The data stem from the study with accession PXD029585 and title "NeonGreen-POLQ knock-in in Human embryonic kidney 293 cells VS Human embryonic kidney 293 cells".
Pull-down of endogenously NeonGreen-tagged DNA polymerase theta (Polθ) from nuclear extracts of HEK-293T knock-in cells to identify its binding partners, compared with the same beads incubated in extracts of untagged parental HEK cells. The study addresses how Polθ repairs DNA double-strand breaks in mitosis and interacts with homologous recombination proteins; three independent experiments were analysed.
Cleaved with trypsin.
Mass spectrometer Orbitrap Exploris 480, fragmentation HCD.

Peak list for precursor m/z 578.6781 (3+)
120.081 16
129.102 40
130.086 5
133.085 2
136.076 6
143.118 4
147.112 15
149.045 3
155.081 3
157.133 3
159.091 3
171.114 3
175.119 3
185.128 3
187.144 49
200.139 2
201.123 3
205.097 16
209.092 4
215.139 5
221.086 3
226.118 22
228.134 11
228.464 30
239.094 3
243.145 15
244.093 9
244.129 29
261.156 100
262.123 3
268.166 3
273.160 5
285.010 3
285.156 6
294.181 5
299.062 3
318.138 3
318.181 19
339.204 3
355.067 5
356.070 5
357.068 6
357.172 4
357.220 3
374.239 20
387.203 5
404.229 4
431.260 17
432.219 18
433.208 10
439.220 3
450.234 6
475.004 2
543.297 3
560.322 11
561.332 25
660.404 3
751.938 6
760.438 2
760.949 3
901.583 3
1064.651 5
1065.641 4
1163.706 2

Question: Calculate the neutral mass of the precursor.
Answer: 1733.012 Da [(m/z − 1.00728) × 3].

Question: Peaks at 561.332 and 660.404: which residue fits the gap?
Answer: The gap comes to 99.072. The residue that fits is valine (V), residue mass 99.068.

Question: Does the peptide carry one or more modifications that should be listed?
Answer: None to report.

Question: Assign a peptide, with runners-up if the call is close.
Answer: TLQDIVYKLVPGLFK
Estimated confidence: 99%
Could also be: n/a

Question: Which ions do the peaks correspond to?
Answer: 147.112 -> y1, 294.181 -> y2, 561.332 -> y5, 660.404 -> y6, 901.583 -> y8, 1064.651 -> y9, 1163.706 -> y10, 760.438 -> y13^2+, 215.139 -> b2, 129.102 -> y1-18, 130.086 -> y1-17, 751.938 -> y13-17^2+, 187.144 -> a2, 268.166 -> internal-PGL, 318.181 -> internal-GLF, 120.081 -> imm F, 136.076 -> imm Y

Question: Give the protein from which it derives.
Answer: Polycomb complex protein BMI-1 (BMI1, P35226), residues 74 to 88 (other genes whose proteins hold it: 1).